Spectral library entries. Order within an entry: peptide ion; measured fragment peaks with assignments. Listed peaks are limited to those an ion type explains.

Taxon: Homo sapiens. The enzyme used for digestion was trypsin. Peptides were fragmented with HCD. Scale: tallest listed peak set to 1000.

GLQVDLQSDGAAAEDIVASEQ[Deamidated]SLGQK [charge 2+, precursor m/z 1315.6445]
<peaks>
229.12 = 154 [internal DL];
299.17 = 498 [b3];
332.19 = 491 [y3];
398.24 = 155 [b4];
445.28 = 177 [y4];
495.25 = 132 [b5-H2O];
513.27 = 239 [b5];
532.31 = 329 [y5];
626.35 = 456 [b6];
661.36 = 258 [y6];
754.41 = 171 [b7];
790.39 = 233 [y7];
877.43 = 714 [y8];
948.47 = 904 [y9];
1047.53 = 597 [y10];
1084.52 = 190 [b11];
1160.62 = 285 [y11];
1275.66 = 434 [y12];
1404.68 = 370 [y13];
1475.73 = 823 [y14];
1546.75 = 794 [y15];
1617.78 = 180 [y16];
1674.83 = 461 [y17];
1789.86 = 298 [y18];
1876.87 = 1000 [y19];
1986.90 = 86 [y20-H2O];
1987.93 = 278 [y20-NH3];
2004.92 = 200 [y20];
2118.03 = 163 [y21]
</peaks>
Estimated confidence: secure, 99%

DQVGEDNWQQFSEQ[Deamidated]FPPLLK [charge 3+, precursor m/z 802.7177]
<peaks>
226.08 = 185 [b2-H2O];
227.07 = 84 [b2-NH3];
244.09 = 656 [b2];
260.20 = 99 [y2];
284.20 = 57 [y5^2];
343.16 = 187 [b3];
421.28 = 109 [internal PPLL];
470.33 = 131 [y4];
567.39 = 1000 [y5];
714.45 = 322 [y6];
758.30 = 92 [b7];
843.50 = 192 [y7];
944.38 = 93 [b8];
972.55 = 223 [y8];
1059.57 = 501 [y9];
1200.51 = 94 [b10];
1206.65 = 240 [y10];
1334.71 = 128 [y11]
</peaks>
Estimated confidence: secure, 99%